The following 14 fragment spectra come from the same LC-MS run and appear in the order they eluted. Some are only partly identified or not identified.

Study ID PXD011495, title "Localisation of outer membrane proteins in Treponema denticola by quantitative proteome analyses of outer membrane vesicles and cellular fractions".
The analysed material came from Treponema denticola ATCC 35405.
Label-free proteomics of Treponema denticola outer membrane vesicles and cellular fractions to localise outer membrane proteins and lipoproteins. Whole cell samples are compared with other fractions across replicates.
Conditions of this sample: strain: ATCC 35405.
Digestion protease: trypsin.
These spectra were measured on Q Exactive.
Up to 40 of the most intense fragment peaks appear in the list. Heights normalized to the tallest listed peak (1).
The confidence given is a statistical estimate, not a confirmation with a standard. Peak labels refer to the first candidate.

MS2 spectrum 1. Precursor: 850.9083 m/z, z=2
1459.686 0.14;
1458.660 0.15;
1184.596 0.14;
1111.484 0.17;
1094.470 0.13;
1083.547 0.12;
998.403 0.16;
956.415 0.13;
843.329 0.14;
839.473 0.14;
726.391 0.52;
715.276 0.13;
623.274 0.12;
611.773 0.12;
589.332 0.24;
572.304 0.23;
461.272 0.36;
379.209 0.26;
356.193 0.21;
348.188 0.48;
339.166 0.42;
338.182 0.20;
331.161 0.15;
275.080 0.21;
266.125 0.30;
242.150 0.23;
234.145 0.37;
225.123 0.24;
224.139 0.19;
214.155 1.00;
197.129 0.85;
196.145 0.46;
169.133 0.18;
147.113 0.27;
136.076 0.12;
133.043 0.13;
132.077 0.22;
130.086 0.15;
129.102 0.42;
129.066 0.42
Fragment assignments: y1 +K 147.11, y2 +S 234.15, y3 +N 348.19, y4 +I 461.27, y5 +Q 589.33, y6 +H 726.39, y7 +I 839.47, y9 +DE 1083.55, y10 +T 1184.60, y12 +NC[+57.0215] 1458.66, b2 +QI 242.15, b3 +N 356.19, b9 1111.48, y1-H2O 129.10, y1-NH3 130.09, y3-NH3 331.16, y5-NH3 572.30, b2-H2O 224.14, b2-NH3 225.12, b3-H2O 338.18, b3-NH3 339.17, b6-NH3 715.28, b7-H2O 843.33, b8-H2O 956.42, b9-NH3 1094.47, a2 214.16, int HQ 266.13, int NC[+57.0215] 275.08, int IHQ 379.21, C(cam) immonium 133.04
Best hit: QINC[+57.0215]TDEIHQINSK with an M+1 precursor
Conf.: 99%
Elemental formula: C69H114N22O26S | Cleavages seen: 11 of 13 | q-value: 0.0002 | Protein's organism: Treponema denticola | Precursor neutral mass: 1699.802 Da (M+1 peak)

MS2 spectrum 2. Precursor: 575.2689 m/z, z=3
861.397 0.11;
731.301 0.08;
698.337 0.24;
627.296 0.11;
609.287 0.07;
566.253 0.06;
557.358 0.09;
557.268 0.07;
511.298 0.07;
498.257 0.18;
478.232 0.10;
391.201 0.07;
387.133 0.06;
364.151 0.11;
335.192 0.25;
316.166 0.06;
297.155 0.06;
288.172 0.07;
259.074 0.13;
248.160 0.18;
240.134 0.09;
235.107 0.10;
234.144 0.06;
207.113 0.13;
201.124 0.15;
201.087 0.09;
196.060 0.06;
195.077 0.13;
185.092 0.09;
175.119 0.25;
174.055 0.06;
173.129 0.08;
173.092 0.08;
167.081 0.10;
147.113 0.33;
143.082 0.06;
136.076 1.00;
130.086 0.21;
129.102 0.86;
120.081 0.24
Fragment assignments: y1 +K 147.11, y2 +T 248.16, y3 +S 335.19, y4 +Y 498.26, y5 +E 627.30, y6 +A 698.34, y7 +Y 861.40, y1-H2O 129.10, y1-NH3 130.09, y5-H2O 609.29, b2-H2O 259.07, b3-H2O 387.13, b6-H2O 731.30, int AE-CO 173.09, int AE 201.09, int YA-CO 207.11, int YA 235.11, int YAE 364.15, Y immonium 136.08
Best hit: EM[+15.9949]QKDTLYAEYSTK with an M+1 precursor
Conf.: 99%
Elemental formula: C74H115N17O28S | Cleavages seen: 7 of 13 | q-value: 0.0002 | Protein's organism: Treponema denticola | Precursor neutral mass: 1722.785 Da (M+1 peak)

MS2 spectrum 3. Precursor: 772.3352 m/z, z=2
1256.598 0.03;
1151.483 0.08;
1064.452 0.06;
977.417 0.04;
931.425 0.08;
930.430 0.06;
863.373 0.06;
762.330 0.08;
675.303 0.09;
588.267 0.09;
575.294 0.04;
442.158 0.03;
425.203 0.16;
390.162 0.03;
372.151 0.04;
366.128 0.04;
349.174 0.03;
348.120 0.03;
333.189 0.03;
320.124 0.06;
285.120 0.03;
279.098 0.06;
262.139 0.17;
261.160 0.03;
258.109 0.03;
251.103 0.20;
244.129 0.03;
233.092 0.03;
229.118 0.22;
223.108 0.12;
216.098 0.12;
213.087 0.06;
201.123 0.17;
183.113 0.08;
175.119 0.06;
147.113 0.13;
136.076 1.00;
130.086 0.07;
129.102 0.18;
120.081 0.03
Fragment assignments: y1 +K 147.11, y2 +D 262.14, y3 +Y 425.20, y4 +Y 588.27, y5 +S 675.30, y6 +S 762.33, y7 +T 863.37, y8 +N 977.42, y9 +S 1064.45, y10 +S 1151.48, b2 +ID 229.12, y1-H2O 129.10, y1-NH3 130.09, y2-H2O 244.13, a2 201.12, int NT 216.10, int YS-CO 223.11, int YS-H2O 233.09, int YS 251.10, int DY 279.10, int DYS-H2O 348.12, int DYS 366.13, int SSNT 390.16, int YYD 442.16, Y immonium 136.08
Best hit: IDYSSNTSSYYDK with an M+1 precursor
Conf.: 99%
Elemental formula: C67H95N15O27 | Cleavages seen: 11 of 12 | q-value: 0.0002 | Protein's organism: Treponema denticola | Precursor neutral mass: 1542.656 Da (M+1 peak)

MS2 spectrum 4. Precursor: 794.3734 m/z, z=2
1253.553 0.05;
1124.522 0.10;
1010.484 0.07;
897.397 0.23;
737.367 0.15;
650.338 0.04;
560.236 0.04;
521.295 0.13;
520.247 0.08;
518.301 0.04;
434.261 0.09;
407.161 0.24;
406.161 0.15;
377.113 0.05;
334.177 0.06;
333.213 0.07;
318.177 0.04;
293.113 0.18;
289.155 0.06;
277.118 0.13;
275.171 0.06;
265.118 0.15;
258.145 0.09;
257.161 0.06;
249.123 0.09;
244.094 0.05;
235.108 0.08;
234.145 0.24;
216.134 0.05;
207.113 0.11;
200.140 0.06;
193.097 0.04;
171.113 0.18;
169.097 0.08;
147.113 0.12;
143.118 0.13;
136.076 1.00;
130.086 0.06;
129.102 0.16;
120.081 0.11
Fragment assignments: y1 +K 147.11, y2 +S 234.15, y3 +V 333.21, y4 +T 434.26, y5 +S 521.30, y6 +E 650.34, y7 +S 737.37, y8 +C[+57.0215] 897.40, y9 +L 1010.48, y10 +N 1124.52, b2 +VA 171.11, b3 +Y 334.18, y1-H2O 129.10, y1-NH3 130.09, y2-H2O 216.13, b5-NH3 560.24, a2 143.12, int AY-CO 207.11, int AY 235.11, int EN 244.09, int YE-CO 265.12, int YE 293.11, int C[+57.0215]SE 377.11, Y immonium 136.08
Best hit: VAYENLC[+57.0215]SESTVSK with an M+1 precursor
Conf.: 99%
Elemental formula: C66H107N17O26S | Cleavages seen: 12 of 13 | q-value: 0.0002 | Protein's organism: Treponema denticola | Precursor neutral mass: 1586.732 Da (M+1 peak)

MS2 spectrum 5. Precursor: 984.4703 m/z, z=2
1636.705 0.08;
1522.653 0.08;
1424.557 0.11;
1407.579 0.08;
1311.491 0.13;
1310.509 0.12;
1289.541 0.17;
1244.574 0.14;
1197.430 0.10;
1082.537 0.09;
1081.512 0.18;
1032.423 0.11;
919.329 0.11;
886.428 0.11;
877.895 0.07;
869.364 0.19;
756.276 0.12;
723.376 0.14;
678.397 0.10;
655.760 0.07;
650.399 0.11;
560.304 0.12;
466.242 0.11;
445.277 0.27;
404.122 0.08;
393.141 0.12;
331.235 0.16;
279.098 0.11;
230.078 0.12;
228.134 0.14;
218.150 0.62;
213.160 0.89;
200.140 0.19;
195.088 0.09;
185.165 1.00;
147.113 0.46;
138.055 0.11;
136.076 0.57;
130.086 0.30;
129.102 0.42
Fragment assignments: y1 +K 147.11, y2 +A 218.15, y3 +L 331.24, y4 +N 445.28, y5 +D 560.30, y7 +YY 886.43, y10 +C[+57.0215]NE 1289.54, y15++ 877.90, b2 +IV 213.16, b7 678.40, b10 +C[+57.0215]NE 1081.51, b11 +Y 1244.57, b13 +YD 1522.65, b14 +N 1636.71, y1-H2O 129.10, y1-NH3 130.09, y2-H2O 200.14, a2 185.17, a7 650.40, int GH 195.09, int NL 228.13, int DN 230.08, int YD 279.10, int YDN 393.14, int C[+57.0215]NE 404.12, Y immonium 136.08
Best hit: IVIGTGHC[+57.0215]NEYYDNLAK with an M+1 precursor
Conf.: 99%
Elemental formula: C86H131N23O28S | Cleavages seen: 9 of 16 | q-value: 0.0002 | Protein's organism: Treponema denticola | Precursor neutral mass: 1966.926 Da (M+1 peak)

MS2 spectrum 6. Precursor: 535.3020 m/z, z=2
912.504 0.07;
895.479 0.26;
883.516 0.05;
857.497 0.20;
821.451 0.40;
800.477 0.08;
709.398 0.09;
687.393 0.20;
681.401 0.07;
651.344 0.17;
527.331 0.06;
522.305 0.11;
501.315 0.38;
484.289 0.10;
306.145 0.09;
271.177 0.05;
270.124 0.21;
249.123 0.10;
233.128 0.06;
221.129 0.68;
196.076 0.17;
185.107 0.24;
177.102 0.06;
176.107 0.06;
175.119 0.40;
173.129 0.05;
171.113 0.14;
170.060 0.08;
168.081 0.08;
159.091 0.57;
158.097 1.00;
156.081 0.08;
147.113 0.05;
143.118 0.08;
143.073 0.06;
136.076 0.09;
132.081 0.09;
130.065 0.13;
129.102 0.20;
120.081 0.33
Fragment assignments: y1 +R 175.12, y4 +PTK 501.32, y5 +W 687.39, y6 +I 800.48, y7 +G 857.50, b2 +[+26.0157]-WG 270.12, b7 895.48, y4-NH3 484.29, a1 185.11, W immonium 159.09
Best hit: [+26.0157]-WGIWPTKR
Conf.: 80%
Precursor neutral mass: 1068.589 Da

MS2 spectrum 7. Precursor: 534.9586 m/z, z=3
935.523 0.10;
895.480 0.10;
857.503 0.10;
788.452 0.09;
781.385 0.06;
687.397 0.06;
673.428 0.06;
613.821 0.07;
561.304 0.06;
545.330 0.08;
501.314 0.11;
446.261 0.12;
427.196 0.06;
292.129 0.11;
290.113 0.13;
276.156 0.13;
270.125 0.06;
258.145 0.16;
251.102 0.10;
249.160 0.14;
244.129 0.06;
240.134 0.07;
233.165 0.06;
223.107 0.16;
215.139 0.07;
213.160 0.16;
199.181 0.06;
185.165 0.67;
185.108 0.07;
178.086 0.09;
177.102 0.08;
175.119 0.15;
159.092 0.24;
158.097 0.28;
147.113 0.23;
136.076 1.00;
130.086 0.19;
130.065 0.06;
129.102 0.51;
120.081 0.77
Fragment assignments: y1 +K 147.11, y2 +E 276.16, y4 +AV 446.26, y5 +V 545.33, y6 +K 673.43, y7 +D 788.45, y8 +F 935.52, y11++ +SGF 613.82, b2 +VL 213.16, y1-H2O 129.10, y1-NH3 130.09, y2-H2O 258.15, y10-H2O++ 561.30, a2 185.17, int YS-CO 223.11, int DK 244.13, int YS 251.10, int SGF 292.13, F immonium 120.08, Y immonium 136.08
Best hit: VLYSGFFDKVAVEK with an M+1 precursor
Conf.: 99%
Elemental formula: C77H116N16O21 | Cleavages seen: 9 of 13 | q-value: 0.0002 | Protein's organism: Treponema denticola | Precursor neutral mass: 1601.854 Da (M+1 peak)

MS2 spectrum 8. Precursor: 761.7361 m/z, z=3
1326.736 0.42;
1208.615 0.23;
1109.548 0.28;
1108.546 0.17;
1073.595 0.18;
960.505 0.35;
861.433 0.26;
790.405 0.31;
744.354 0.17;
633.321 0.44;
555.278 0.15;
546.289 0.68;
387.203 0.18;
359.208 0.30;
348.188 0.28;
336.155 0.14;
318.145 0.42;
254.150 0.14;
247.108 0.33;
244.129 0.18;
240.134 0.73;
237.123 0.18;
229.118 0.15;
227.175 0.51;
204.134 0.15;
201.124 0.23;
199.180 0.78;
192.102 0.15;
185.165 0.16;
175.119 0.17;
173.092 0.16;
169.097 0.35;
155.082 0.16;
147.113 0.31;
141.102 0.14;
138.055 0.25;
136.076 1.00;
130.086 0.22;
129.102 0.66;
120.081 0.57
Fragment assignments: y1 +K 147.11, y2 +G 204.13, y4 +GS 348.19, y6 +PT 546.29, y7 +S 633.32, y9 +VE 861.43, y10 +V 960.51, y11 +I 1073.60, b2 +IL 227.18, b9 1108.55, y1-H2O 129.10, y1-NH3 130.09, y8-H2O 744.35, a2 199.18, b9 M+1 1109.55
Best hit: ILEMLEHNQVIVVESPTGSGK with an M+3 precursor
Conf.: 60%
Other candidates: ILEMLEHN[+0.9840]QVIVVESPTGSGK with an M+2 precursor [30%]; ILEMLEHNQ[+0.9840]VIVVESPTGSGK with an M+2 precursor [10%]
The 1 Da shift has two readings: isotope or deamidation.
Protein's organism: Treponema denticola | Precursor neutral mass: 2282.186 Da (M+3 peak)

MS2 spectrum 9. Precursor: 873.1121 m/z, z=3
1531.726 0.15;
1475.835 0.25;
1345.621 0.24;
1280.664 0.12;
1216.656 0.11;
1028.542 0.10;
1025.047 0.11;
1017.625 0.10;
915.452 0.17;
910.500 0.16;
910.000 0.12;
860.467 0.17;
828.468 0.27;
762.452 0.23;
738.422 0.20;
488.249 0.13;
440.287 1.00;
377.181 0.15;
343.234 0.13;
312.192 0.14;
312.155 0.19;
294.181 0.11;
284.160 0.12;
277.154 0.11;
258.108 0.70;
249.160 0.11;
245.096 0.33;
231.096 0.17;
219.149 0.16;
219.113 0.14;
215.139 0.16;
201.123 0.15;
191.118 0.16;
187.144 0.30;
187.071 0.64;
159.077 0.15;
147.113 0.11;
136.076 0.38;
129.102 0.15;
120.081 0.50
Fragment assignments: y1 +K 147.11, y3 +PV 343.23, y4 +P 440.29, y7 +PPQ 762.45, y9 +RV 1017.63, y13 1475.84, y13++ 738.42, y15++ +PM[+15.9949] 860.47, b2 +GE 187.07, b3 +A 258.11, y1-H2O 129.10, y15-CH4SO++ 828.47, a2 159.08, int AF-CO 191.12, int VT 201.12, int AF 219.11, int TE 231.10, int PM[+15.9949] 245.10, int VPP 294.18, F immonium 120.08, Y immonium 136.08
Best hit: GEAFVTEYPM[+15.9949]PVFDRVPPQPPVK with an M+1 precursor
Conf.: 90%
Elemental formula: C122H182N28O34S | Cleavages seen: 9 of 22 | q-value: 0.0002 | Protein's organism: Treponema denticola | Precursor neutral mass: 2616.314 Da (M+1 peak)

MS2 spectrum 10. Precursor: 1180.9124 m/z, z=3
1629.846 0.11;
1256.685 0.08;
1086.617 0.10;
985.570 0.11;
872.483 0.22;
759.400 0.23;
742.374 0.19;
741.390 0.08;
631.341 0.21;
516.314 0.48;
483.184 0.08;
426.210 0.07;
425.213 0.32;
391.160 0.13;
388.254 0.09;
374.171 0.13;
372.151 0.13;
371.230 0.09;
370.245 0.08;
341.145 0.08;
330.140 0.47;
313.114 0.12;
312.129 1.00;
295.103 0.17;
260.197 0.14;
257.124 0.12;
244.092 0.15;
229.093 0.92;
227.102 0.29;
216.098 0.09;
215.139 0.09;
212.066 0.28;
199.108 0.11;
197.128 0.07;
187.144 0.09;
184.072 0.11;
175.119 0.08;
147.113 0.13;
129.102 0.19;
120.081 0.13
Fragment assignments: y1 +K 147.11, y2 +I 260.20, y3 +Q 388.25, y5 +GA 516.31, y6 +D 631.34, y7 +Q 759.40, y8 +I 872.48, y9 +L 985.57, y10 +T 1086.62, b2 +NN 229.09, b3 +T 330.14, y1-H2O 129.10, y3-H2O 370.25, y3-NH3 371.23, y7-H2O 741.39, y7-NH3 742.37, y12-CH4SO 1256.69, y15-CH4SO 1629.85, b2-NH3 212.07, b3-H2O 312.13, b3-NH3 313.11, b4-H2O 425.21, int TI-CO 187.14, int TI-H2O 197.13, int PE-CO 199.11, int TI 215.14, int NT 216.10, int PE 227.10, int DQ 244.09, int GAQ 257.12, int NPE 341.15, int QDGA 372.15, int PEF 374.17, int FDQ 391.16, F immonium 120.08
Best hit: NNTIFDQLTNDNKNVNPEFSM[+15.9949]TLIQDGAQIK with an M+2 precursor
Conf.: 85%
Elemental formula: C151H240N42O54S | Cleavages seen: 11 of 30 | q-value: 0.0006 | Protein's organism: Treponema denticola | Precursor neutral mass: 3539.715 Da (M+2 peak)

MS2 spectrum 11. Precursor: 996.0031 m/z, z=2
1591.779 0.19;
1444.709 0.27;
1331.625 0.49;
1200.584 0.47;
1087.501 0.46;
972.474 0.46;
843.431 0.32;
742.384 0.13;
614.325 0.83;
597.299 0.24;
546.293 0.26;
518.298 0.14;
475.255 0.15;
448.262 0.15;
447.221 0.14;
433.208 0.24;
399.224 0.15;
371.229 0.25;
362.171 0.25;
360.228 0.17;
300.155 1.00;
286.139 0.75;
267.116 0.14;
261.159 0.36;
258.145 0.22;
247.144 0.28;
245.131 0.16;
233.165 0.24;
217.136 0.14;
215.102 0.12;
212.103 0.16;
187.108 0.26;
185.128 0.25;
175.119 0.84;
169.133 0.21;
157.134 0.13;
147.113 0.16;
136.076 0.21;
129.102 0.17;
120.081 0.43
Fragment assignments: y1 +R 175.12, y5 614.33, y6 +Q 742.38, y7 +T 843.43, y8 +E 972.47, y9 +D 1087.50, y10 +L 1200.58, y11 +M 1331.63, y12 +L 1444.71, y13 +F 1591.78, b2 +IA 185.13, b3 +D 300.16, b4 +V 399.22, b5 +F 546.29, y5-NH3 597.30, a2 157.13, a4 371.23, a5 518.30, int DV-CO 187.11, int PN 212.10, int DV 215.10, int LM-CO 217.14, int FL-CO 233.17, int LM 245.13, int VF 247.14, int FL 261.16, int ADV 286.14, int VFL 360.23, int DVF 362.17, int ADVF 433.21, int DVFL 475.26, F immonium 120.08
Best hit: IADVFLMLDETQPNLDR with an M+1 precursor
Conf.: 99%
Elemental formula: C87H140N22O29S | Cleavages seen: 12 of 16 | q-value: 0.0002 | Protein's organism: Treponema denticola | Precursor neutral mass: 1989.992 Da (M+1 peak)

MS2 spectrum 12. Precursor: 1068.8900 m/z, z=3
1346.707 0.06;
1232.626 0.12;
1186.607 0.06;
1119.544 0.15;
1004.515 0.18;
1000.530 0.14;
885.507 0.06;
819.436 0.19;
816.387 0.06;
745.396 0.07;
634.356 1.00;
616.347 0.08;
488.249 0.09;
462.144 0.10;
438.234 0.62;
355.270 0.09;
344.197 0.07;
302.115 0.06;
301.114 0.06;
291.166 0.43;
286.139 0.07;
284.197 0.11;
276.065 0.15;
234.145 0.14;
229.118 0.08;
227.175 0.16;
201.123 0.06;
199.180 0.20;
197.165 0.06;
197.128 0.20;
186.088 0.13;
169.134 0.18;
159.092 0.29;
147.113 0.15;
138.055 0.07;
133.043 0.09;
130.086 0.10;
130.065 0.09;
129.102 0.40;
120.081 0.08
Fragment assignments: y1 +K 147.11, y2 +S 234.15, y3 +G 291.17, y4 +F 438.23, y6 +PV 634.36, y8 +GQ 819.44, y10 +GQ 1004.52, y11 +D 1119.54, y12 +L 1232.63, b3 +KLL 355.27, b8 885.51, b9 +D 1000.53, b10 +W 1186.61, b14++ 816.39, y1-H2O 129.10, y1-NH3 130.09, y6-H2O 616.35, b3-H2O++ 169.13, int GQ 186.09, int PV 197.13, int LL-CO 199.18, int DL-CO 201.12, int LL 227.18, int DL 229.12, int C[+57.0215]D 276.07, int LGL 284.20, int DLG 286.14, int DGQ 301.11, int DW 302.12, int PVF 344.20, int DWC[+57.0215] 462.14, int PVFGS 488.25, F immonium 120.08, C(cam) immonium 133.04, W immonium 159.09
Best hit: KLLTTEQADWC[+57.0215]DLGLLILDGQGQPVFGSK with an M+2 precursor
Conf.: 99%
Elemental formula: C143H228N36O45S | Cleavages seen: 14 of 28 | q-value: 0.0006 | Protein's organism: Treponema denticola | Precursor neutral mass: 3203.648 Da (M+2 peak)

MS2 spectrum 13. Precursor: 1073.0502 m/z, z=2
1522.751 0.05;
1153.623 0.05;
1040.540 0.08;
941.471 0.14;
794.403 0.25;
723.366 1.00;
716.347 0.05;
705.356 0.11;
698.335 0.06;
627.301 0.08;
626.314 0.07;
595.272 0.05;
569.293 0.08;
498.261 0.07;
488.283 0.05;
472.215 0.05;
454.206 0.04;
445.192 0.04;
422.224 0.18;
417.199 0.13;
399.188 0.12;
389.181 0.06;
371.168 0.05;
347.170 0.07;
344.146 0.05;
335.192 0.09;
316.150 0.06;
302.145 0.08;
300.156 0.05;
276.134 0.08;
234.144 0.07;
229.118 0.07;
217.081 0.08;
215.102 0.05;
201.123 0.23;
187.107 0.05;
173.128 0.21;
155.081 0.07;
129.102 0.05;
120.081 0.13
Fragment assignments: y2 +SK 234.14, y3 +T 335.19, y4 +S 422.22, y5 +F 569.29, y6 +G 626.31, y7 +P 723.37, y8 +A 794.40, y9 +F 941.47, y10 +V 1040.54, y11 +L 1153.62, b2 +SL 201.12, b4 +TD 417.20, b7 +VEA 716.35, y1-H2O 129.10, y7-H2O 705.36, b4-H2O 399.19, b6-H2O 627.30, b7-H2O 698.34, a2 173.13, int PG 155.08, int DV-CO 187.11, int DV 215.10, int TD 217.08, int VE 229.12, int FQ 276.13, int VEA 300.16, int TDV 316.15, int DVE 344.15, int AFQ 347.17, int PGFS 389.18, int TDVE 445.19, int FQLV 488.28, F immonium 120.08
Best hit: SLTDVEAFQLVFAPGFSTSK with an M+1 precursor
Conf.: 98%
Elemental formula: C99H150N22O31 | Cleavages seen: 13 of 19 | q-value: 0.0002 | Protein's organism: Treponema denticola | Precursor neutral mass: 2144.086 Da (M+1 peak)

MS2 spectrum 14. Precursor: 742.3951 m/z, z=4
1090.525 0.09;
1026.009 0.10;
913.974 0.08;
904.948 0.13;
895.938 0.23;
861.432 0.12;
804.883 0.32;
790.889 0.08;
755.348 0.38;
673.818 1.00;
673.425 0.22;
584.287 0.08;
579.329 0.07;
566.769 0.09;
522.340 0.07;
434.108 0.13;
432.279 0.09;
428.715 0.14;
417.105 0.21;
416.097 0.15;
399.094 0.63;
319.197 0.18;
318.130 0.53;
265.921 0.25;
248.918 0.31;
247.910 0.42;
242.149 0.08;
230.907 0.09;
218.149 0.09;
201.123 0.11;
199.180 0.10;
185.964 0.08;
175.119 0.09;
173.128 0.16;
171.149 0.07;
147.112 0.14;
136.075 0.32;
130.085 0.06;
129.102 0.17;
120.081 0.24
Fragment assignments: y1 +K 147.11, y2 +A 218.15, y3 +T 319.20, y4 +L 432.28, y7 +GAL 673.43, b7++ 428.72, b9++ +EF 566.77, b11++ +VD 673.82, b12++ +Y 755.35, b13++ +V 804.88, b14++ +L 861.43, b15++ +S 904.95, b17++ +IE 1026.01, b18++ +E 1090.53, y1-H2O 129.10, y1-NH3 130.09, y2-NH3 201.12, b15-H2O++ 895.94, int LGA 242.15, F immonium 120.08, Y immonium 136.08
Best hit: RREGLEDEFVDYVLSIEELGALLTAK with an M+1 precursor
Conf.: 99%
Elemental formula: C132H213N33O44 | Cleavages seen: 14 of 25 | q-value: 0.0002 | Protein's organism: Treponema denticola | Precursor neutral mass: 2965.551 Da (M+1 peak)